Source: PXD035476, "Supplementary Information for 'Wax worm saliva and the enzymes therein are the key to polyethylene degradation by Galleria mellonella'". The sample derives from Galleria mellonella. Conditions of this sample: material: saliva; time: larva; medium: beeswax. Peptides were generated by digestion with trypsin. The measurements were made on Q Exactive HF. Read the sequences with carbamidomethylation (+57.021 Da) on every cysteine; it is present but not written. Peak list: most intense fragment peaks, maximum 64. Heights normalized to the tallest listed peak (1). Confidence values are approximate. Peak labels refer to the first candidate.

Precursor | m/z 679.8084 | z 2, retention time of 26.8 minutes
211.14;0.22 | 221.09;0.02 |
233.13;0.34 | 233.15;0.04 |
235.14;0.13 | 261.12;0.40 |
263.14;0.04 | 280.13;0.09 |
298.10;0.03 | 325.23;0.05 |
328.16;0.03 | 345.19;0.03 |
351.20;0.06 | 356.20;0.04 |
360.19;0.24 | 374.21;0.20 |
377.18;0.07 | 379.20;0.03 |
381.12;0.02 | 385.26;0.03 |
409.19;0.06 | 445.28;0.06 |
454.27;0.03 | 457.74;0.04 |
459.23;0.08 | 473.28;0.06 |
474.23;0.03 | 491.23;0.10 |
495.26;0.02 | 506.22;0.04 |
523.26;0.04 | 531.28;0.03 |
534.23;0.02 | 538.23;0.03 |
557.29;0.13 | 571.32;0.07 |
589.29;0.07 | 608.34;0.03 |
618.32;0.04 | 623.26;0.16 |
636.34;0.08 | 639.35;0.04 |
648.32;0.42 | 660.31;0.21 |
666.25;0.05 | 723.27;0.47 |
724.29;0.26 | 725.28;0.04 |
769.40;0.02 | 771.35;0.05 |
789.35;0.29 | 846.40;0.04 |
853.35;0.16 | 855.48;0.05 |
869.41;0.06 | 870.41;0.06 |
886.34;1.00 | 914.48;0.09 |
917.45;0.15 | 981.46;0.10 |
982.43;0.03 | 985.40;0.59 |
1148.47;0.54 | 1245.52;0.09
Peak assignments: y3 at 377.18 | y4 at 506.22 | y5 at 666.25 | y6 at 723.27 | y7 at 886.34 | y8 at 985.40 | y9 at 1148.47 | y10 at 1245.52 | y10^2+ at 623.26 | b2 at 211.14 | b3 at 374.21 | b4 at 473.28 | b5 at 636.34 | b8 at 982.43 | b3-H2O at 356.20 | a4 at 445.28 | a5 at 608.34 | internal YG at 221.09 | internal PY-CO at 233.13 | internal YV-CO at 235.14 | internal PY at 261.12 | internal YV at 263.14 | internal PYV at 360.19 | internal YGC at 381.12 | internal PYVY at 523.26
Rank 1: LPYVYGCESDR [almost certain]
PTMs: only the fixed ones
Theoretical neutral mass: 1357.5973 Da
Mass error: +3.7 ppm
Backbone bonds with an ion: 8 of 10
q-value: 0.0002
Protein match: Uncharacterized protein LOC113514943 (LOC113514943, A0A6J1WJK3)
Protein positions: 41-51
Species: Galleria mellonella
Stretches of unproven order: S9-R11